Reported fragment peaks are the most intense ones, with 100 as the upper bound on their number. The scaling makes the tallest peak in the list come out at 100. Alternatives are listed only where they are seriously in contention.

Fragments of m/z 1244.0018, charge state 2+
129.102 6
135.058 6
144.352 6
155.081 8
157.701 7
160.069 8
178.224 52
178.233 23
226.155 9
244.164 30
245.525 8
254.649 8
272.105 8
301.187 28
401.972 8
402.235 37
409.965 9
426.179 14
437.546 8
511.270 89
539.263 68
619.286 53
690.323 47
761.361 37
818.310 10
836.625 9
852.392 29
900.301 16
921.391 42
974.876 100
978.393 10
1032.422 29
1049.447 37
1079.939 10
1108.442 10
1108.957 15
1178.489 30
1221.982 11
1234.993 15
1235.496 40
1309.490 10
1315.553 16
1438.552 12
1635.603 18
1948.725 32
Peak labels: y2 +PK (244.16) | y3 +G (301.19) | y4 +T (402.24) | y6 +GC(+57.02) (619.29) | y7 +A (690.32) | y8 +A (761.36) | y9 +C(+57.02) (921.39) | y10 +Q (1049.45) | y11 +E (1178.49) | y12 +H (1315.55) | y14 +C(+57.02)C(+57.02) (1635.60) | y14^2 (818.31) | y17 +PTD (1948.73) | y17^2 (974.88) | y19^2 +PL (1079.94) | y20^2 +G (1108.44) | b2 +C(+39.99)K (272.11) | b4 +GP (426.18) | b5 +L (539.26) | b8 +PTD (852.39) | b12 (1438.55) | y1-H2O (129.10) | y2-H2O (226.16) | y10-NH3 (1032.42) | a5 (511.27) | precursor-H2O^2 (1234.99) | precursor-NH3^2 (1235.50) | internal GP (155.08)
Leading candidate: C(+39.99)KGPLPTDC(+57.02)C(+57.02)HEQC(+57.02)AAGC(+57.02)TGPK, probability 0.75

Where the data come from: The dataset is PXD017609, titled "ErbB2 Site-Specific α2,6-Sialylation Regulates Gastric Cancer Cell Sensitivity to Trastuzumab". Sample from Homo sapiens. Experimental condition: material: ErbB2 immunoprecipitate, gel band. Digestion protease: trypsin. Acquisition details: instrument Orbitrap Fusion, fragmentation HCD.